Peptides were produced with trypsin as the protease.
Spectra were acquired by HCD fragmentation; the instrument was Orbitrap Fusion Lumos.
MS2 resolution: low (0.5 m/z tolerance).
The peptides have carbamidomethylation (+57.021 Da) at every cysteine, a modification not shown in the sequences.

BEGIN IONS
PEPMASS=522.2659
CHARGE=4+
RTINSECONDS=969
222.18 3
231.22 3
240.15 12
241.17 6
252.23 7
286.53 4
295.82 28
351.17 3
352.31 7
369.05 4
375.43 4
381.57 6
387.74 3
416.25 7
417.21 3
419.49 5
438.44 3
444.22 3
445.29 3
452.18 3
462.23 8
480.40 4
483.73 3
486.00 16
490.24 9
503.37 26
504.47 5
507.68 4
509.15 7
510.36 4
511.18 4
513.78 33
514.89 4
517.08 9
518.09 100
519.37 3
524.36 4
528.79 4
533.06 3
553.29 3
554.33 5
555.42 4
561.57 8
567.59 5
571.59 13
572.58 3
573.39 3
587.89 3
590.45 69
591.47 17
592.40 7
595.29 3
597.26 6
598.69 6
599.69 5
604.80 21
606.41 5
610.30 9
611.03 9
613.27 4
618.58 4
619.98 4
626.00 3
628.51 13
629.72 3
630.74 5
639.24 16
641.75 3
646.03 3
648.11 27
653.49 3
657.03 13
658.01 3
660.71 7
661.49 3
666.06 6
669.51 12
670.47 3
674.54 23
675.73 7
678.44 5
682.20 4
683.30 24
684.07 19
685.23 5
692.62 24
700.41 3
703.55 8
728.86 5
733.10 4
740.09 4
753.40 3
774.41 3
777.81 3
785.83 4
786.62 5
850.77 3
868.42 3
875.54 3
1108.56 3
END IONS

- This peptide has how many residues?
  It has 18 residues.

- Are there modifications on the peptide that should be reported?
  None.

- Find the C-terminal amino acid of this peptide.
  K (lysine).

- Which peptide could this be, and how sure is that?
  EKEEDSLNHETAISSLRK [near certain, 99%]

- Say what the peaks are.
    240.15 b2-H2O
  295.82 y5 2+
  462.23 b12 3+
  486.00 y13 3+
  503.37 y4
  504.47 y4 isotope
  518.09 p-H2O 4+
  571.59 y10 2+
  590.45 y5
  591.47 y5 isotope
  628.51 y11 2+
  657.03 b11 2+
  683.30 b12-H2O 2+
  692.62 b12 2+
  703.55 y6
  875.54 y8

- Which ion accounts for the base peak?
  m/z 518.09 is labelled p-H2O 4+, which refers to the whole peptide after loss of water.